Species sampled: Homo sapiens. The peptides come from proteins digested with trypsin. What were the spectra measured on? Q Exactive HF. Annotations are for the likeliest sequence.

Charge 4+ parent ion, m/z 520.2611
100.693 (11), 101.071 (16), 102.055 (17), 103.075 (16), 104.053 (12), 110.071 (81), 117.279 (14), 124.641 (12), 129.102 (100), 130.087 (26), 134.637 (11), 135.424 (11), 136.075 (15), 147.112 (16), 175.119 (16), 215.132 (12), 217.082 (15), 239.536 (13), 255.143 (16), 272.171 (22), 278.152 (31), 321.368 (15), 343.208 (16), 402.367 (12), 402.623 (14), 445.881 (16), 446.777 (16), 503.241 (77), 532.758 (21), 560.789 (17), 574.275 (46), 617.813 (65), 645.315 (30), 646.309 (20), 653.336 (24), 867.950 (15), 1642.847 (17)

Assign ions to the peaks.
175.119 y1 +R
272.171 y2 +P
343.208 y3 +A
503.241 y4 +C(+57.02)
574.275 y5 +A
645.315 y6 +A
560.789 b10 2+
617.813 b11 2+ +N
653.336 b12 2+ +A
255.143 y2-NH3
101.071 immonium Q
102.055 immonium E
110.071 immonium H

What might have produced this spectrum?
VAHEEERVGLNAQAAC(+57.02)APR
Probability: 0.99

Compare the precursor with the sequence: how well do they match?
Using the theoretical m/z of 520.2604, one obtains an error of +1.4 ppm.